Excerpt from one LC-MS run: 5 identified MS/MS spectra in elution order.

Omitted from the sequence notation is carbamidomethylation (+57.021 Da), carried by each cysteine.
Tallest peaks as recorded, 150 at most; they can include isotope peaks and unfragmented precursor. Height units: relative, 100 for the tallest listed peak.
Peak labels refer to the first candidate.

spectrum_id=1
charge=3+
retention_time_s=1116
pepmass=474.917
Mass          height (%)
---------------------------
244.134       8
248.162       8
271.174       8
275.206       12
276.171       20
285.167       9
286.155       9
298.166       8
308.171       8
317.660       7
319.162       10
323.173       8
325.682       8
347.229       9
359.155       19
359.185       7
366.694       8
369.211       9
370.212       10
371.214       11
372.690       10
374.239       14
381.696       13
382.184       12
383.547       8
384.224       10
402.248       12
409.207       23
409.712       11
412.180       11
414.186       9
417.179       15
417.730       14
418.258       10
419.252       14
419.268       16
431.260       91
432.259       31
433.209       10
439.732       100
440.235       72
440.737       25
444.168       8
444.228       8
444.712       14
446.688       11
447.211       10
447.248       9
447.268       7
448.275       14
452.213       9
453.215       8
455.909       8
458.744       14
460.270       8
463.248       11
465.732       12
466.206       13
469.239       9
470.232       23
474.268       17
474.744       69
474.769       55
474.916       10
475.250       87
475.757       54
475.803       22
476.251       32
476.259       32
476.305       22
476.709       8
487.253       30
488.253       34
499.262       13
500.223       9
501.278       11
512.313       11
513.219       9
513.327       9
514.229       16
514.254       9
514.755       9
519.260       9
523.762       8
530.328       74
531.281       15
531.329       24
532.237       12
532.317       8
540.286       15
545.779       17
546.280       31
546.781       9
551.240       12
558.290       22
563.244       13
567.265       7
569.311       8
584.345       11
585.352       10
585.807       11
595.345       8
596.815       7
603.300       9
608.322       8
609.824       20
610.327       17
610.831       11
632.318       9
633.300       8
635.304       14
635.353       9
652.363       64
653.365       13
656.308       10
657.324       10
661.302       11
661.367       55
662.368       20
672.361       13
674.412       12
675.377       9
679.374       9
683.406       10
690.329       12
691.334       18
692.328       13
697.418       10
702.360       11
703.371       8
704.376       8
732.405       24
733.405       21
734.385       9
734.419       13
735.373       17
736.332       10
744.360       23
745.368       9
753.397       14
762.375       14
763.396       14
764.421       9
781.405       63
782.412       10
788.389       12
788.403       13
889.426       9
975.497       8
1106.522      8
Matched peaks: 359.155 is int KDD; 372.690 is b7-H2O++; 374.239 is y4; 431.260 is y5; 447.211 is b8++; 455.909 is y13+++; 469.239 is prec-NH3+++; 474.916 is prec+++; 487.253 is int KDDK; 530.328 is y6; 531.329 is y6 isotope; 545.779 is y11++; 563.244 is b5; 609.824 is y12++; 610.327 is y12++ isotope; 610.831 is y12++ 2nd isotope; 661.367 is y7; 662.368 is y7 isotope; 691.334 is b6; 732.405 is y8; 733.405 is y8 isotope; 734.385 is a7; 744.360 is b7-H2O; 745.368 is b7-H2O isotope; 762.375 is b7; 1106.522 is b11
Match: GFKDDKAMVGGLGK
Confidence in the match: very high
Theoretical neutral mass: 1421.7337 Da
Likely interfering peptide: APEGFTVTK [z=2] - 347.229 is y3; 448.275 is y4; 595.345 is y5; 652.363 is y6; 781.405 is y7

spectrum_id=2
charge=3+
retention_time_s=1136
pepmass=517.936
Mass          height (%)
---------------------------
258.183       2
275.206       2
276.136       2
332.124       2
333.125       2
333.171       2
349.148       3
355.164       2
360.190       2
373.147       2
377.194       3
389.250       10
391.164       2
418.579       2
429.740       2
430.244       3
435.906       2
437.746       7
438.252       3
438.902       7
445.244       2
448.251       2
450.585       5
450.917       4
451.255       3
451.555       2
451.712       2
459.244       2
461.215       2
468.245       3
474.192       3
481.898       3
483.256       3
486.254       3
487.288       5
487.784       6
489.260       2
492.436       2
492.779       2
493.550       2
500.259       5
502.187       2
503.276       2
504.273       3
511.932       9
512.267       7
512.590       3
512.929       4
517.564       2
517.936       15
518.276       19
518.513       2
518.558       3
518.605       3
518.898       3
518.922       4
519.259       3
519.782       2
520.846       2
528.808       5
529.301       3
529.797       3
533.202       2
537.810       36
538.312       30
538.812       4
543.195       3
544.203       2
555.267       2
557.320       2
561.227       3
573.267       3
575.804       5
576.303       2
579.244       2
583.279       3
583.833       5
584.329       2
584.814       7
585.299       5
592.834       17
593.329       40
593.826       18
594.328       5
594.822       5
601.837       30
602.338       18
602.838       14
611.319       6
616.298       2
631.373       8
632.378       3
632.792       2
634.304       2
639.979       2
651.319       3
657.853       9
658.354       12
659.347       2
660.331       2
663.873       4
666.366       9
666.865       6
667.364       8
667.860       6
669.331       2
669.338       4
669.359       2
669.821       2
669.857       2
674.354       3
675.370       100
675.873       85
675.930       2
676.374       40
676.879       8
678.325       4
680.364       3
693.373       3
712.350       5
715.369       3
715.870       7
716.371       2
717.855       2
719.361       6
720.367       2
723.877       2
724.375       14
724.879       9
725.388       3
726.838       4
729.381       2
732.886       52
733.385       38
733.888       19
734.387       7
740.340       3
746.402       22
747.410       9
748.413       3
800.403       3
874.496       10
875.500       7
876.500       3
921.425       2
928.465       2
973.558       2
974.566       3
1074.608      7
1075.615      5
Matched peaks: 258.183 is y2-NH3; 275.206 is y2; 332.124 is b3-H2O; 389.250 is y3; 437.746 is y7++; 438.252 is y7++ isotope; 450.585 is y11+++; 450.917 is y11+++ isotope; 451.255 is y11+++ 2nd isotope; 461.215 is b8++; 486.254 is int KDLE; 487.288 is y8++; 511.932 is prec-H2O+++; 512.267 is prec-H2O+++ isotope; 517.936 is prec+++; 528.808 is y9-H2O++; 529.301 is y9-NH3++; 537.810 is y9++; 538.312 is y9++ isotope; 538.812 is y9++ 2nd isotope; 561.227 is b5-H2O; 573.267 is b10-H2O++; 579.244 is b5; 592.834 is y10-H2O++; 593.329 is y10-NH3++; 593.826 is y10-NH3++ isotope; 594.328 is y10-NH3++ 2nd isotope; 601.837 is y10++; 602.338 is y10++ isotope; 602.838 is y10++ 2nd isotope; 631.373 is y5; 632.378 is y5 isotope; 666.366 is y11-H2O++; 666.865 is y11-H2O++ isotope; 667.364 is y11-H2O++ 2nd isotope; 667.860 is y11-H2O++ 3rd isotope; 675.370 is y11++; 675.873 is y11++ isotope; 676.374 is y11++ 2nd isotope; 676.879 is y11++ 3rd isotope; 723.877 is y12-H2O++; 724.375 is y12-NH3++; 724.879 is y12-NH3++ isotope; 729.381 is y6-NH3; 732.886 is y12++; 733.385 is y12++ isotope; 733.888 is y12++ 2nd isotope; 734.387 is y12++ 3rd isotope; 746.402 is y6; 747.410 is y6 isotope; 748.413 is y6 2nd isotope; 874.496 is y7; 875.500 is y7 isotope; 876.500 is y7 2nd isotope; 921.425 is b8; 973.558 is y8; 1074.608 is y9; 1075.615 is y9 isotope
Match: SDFQTVKDLENKK
Confidence in the match: very high
Theoretical neutral mass: 1550.7940 Da

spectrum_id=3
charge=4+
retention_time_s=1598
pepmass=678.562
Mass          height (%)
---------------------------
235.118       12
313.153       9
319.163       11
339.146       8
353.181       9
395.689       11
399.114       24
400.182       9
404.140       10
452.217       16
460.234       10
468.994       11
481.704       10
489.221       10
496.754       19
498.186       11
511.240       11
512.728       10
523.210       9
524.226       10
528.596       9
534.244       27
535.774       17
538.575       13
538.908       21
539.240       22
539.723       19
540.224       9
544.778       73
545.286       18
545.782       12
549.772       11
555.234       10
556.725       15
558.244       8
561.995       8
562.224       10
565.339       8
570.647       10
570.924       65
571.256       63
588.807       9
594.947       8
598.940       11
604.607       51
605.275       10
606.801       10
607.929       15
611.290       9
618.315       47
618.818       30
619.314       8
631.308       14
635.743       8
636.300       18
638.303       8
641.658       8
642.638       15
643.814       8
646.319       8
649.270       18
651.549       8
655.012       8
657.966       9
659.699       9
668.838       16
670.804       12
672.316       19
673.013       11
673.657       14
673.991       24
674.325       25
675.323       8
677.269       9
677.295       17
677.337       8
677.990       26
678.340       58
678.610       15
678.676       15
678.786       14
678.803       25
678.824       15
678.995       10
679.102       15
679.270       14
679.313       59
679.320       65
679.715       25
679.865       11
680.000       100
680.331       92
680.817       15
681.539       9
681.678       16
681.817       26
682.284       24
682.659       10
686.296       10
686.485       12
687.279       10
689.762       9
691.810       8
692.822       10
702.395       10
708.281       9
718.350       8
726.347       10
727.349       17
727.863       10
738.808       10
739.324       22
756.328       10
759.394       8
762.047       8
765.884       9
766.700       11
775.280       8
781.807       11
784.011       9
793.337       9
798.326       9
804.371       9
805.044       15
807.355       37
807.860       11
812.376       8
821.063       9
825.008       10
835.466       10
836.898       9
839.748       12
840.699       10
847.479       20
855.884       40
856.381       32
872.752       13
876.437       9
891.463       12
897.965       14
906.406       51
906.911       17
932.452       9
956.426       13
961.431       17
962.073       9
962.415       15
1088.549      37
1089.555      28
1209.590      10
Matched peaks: 399.114 is b4-NH3; 498.186 is b5-NH3; 535.774 is y10-H2O++; 544.778 is y10++; 565.339 is y5; 618.315 is y11++; 618.818 is y11++ isotope; 619.314 is y11++ 2nd isotope; 668.838 is y12++; 702.395 is y6; 726.347 is y13++; 738.808 is b14++; 739.324 is b7-H2O; 804.371 is y22+++; 1088.549 is y10; 1089.555 is y10 isotope
Match: ANDDVNKSQSSNDTFPTGMHIAAYK
Confidence in the match: high
Theoretical neutral mass: 2710.2293 Da

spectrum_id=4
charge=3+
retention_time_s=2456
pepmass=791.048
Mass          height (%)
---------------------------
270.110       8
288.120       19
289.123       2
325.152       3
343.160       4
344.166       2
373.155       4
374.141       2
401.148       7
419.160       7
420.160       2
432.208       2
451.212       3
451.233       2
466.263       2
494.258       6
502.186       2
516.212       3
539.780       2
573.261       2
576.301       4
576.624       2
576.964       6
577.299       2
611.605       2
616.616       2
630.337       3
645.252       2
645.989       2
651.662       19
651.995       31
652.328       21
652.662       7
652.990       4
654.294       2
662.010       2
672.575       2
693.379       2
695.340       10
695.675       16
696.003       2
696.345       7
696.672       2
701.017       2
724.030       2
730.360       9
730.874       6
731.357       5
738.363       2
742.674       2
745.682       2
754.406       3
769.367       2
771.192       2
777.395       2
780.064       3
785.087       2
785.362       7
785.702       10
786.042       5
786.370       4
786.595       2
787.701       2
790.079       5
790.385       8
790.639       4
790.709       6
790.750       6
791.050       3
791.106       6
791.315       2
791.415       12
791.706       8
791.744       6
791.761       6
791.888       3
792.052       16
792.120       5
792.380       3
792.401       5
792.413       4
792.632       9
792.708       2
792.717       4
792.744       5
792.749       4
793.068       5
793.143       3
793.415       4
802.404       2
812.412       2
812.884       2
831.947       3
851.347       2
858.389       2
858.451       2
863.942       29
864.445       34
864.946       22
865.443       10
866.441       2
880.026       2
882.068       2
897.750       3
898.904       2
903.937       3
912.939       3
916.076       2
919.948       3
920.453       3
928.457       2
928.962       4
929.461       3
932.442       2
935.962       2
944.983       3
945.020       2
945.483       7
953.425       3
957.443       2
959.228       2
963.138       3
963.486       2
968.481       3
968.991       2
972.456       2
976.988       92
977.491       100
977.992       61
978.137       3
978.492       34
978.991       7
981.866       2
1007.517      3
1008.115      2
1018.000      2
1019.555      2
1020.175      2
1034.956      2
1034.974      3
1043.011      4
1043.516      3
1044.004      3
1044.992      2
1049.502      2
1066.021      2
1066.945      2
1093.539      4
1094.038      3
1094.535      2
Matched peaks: 270.110 is b3-H2O; 288.120 is b3; 289.123 is b3 isotope; 401.148 is b4-H2O; 419.160 is b4; 420.160 is b4 isotope; 494.258 is int PEPGL; 516.212 is b5; 645.252 is b6; 695.340 is y18+++; 695.675 is y18+++ isotope; 730.360 is y12++; 785.362 is prec-NH3+++; 785.702 is prec-NH3+++ isotope; 786.042 is prec-NH3+++ 2nd isotope; 786.370 is prec-NH3+++ 3rd isotope; 791.050 is prec+++; 831.947 is y15-CH4SO++; 863.942 is y15++; 864.445 is y15++ isotope; 864.946 is y15++ 2nd isotope; 865.443 is y15++ 3rd isotope; 919.948 is y16-NH3++; 920.453 is y16-NH3++ isotope; 928.457 is y16++; 928.962 is y16++ isotope; 929.461 is y16++ 2nd isotope; 968.481 is y17-NH3++; 968.991 is y17-NH3++ isotope; 976.988 is y17++; 977.491 is y17++ isotope; 977.992 is y17++ 2nd isotope; 978.492 is y17++ 3rd isotope
Match: GETMPEPGLPESFNVLM(ox)HELK
Confidence in the match: high
Theoretical neutral mass: 2370.1236 Da

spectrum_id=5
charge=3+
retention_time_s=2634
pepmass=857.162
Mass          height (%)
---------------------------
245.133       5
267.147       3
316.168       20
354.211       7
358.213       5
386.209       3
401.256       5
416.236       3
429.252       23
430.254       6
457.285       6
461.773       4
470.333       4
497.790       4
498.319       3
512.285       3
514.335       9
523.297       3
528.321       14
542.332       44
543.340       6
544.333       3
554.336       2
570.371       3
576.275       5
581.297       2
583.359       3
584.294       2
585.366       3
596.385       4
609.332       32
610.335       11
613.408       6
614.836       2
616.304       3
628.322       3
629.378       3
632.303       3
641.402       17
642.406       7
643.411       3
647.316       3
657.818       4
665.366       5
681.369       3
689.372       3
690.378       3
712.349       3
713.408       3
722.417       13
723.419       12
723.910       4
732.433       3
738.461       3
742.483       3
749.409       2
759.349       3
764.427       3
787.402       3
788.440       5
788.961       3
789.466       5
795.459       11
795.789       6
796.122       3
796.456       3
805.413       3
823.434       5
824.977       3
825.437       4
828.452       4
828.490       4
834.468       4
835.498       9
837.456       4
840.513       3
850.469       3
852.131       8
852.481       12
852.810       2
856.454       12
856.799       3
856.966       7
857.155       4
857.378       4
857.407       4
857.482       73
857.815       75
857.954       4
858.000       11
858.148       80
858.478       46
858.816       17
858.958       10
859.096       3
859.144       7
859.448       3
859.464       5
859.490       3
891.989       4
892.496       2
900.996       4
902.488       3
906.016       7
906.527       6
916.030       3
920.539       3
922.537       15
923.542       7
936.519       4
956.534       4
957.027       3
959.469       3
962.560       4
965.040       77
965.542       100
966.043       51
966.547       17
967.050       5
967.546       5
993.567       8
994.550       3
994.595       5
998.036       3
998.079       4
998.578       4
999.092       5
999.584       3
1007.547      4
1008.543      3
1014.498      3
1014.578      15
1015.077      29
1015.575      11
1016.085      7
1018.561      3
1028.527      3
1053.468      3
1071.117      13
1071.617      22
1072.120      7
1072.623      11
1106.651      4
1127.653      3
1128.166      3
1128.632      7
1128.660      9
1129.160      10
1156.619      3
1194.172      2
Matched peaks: 245.133 is int IM; 316.168 is b3; 354.211 is int PAGK; 358.213 is int IML; 401.256 is a4; 429.252 is b4; 430.254 is b4 isotope; 457.285 is int MLLV; 461.773 is y8++; 512.285 is y4; 542.332 is b5; 543.340 is b5 isotope; 609.332 is y5; 610.335 is y5 isotope; 613.408 is a6; 641.402 is b6; 642.406 is b6 isotope; 643.411 is b6 2nd isotope; 681.369 is y13-H2O++; 690.378 is y13++; 722.417 is y6; 723.419 is y6 isotope; 723.910 is b15-NH3++; 738.461 is b7; 788.440 is y15++; 788.961 is b16++; 789.466 is b16++ isotope; 795.789 is y23+++; 796.122 is y23+++ isotope; 796.456 is y23+++ 2nd isotope; 835.498 is y7; 852.481 is y16++; 916.030 is b19-NH3++; 922.537 is y8; 923.542 is y8 isotope; 956.534 is y19-NH3++; 965.040 is y19++; 965.542 is y19++ isotope; 966.043 is y19++ 2nd isotope; 966.547 is y19++ 3rd isotope; 993.567 is y9; 994.595 is b10; 1014.578 is y20++; 1015.077 is y20++ isotope; 1015.575 is y20++ 2nd isotope; 1016.085 is y20++ 3rd isotope; 1071.117 is y21++; 1071.617 is y21++ isotope; 1072.120 is y21++ 2nd isotope; 1072.623 is y21++ 3rd isotope; 1106.651 is y10; 1127.653 is y22++
Match: AIMLLVPAGKPVDSAIASLLPHLDK
Confidence in the match: very high
Theoretical neutral mass: 2568.4713 Da

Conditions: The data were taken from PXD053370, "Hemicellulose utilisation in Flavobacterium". Source species: Flavobacterium sp. F52. Cleavage enzyme: trypsin. Instrument: Orbitrap Fusion.